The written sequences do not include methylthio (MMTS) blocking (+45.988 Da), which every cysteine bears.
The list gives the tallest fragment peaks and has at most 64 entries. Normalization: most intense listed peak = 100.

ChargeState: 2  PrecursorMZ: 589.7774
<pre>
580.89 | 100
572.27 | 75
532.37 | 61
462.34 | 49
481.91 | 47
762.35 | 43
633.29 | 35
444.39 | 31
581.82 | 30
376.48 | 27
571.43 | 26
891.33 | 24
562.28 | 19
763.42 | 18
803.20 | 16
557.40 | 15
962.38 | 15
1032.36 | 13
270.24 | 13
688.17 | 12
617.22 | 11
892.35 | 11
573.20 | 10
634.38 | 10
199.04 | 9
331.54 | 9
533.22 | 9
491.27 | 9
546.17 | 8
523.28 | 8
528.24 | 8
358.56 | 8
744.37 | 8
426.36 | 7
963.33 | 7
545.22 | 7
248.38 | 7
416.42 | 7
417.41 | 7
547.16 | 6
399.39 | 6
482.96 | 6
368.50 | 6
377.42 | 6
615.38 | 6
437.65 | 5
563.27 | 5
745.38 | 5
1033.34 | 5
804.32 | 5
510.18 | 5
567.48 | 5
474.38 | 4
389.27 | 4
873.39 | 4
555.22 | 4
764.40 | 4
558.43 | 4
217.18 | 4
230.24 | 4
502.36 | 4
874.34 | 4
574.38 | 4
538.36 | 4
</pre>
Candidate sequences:
* DTAEEAADKTK [almost certain]
Molecular formula: C47H79N13O22 | Theoretical neutral mass: 1177.5463 Da | Explained intensity: 55% | Backbone bonds with an ion: 9 of 10 | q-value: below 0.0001 | Organism: Bemisia tabaci | Measured neutral mass: 1177.540 Da
Fragment assignments: 491.27 = y4; 562.28 = y5 +A; 633.29 = y6 +A; 762.35 = y7 +E; 891.33 = y8 +E; 962.38 = y9 +A; 481.91 = y9++; 532.37 = y10++ +T; 546.17 = b5; 617.22 = b6 +A; 688.17 = b7 +A; 803.20 = b8 +D; 1032.36 = b10 +KT; 545.22 = y5-NH3; 744.37 = y7-H2O; 873.39 = y8-H2O; 523.28 = y10-H2O++; 199.04 = b2-H2O; 528.24 = b5-H2O; 580.89 = p-H2O++; 563.27 = y5 isotope; 634.38 = y6 isotope; 763.42 = y7 isotope; 804.32 = b8 isotope; 892.35 = y8 isotope; 963.33 = y9 isotope; 1033.34 = b10 isotope

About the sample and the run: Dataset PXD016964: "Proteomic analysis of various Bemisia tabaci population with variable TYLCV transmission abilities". The sample was sourced from Bemisia tabaci. Sample conditions: material: whole adult insects; medium: cotton seedlings. Proteolysis: trypsin. The measurements were made on LTQ Orbitrap Velos. Fragment tolerance: 0.5 m/z.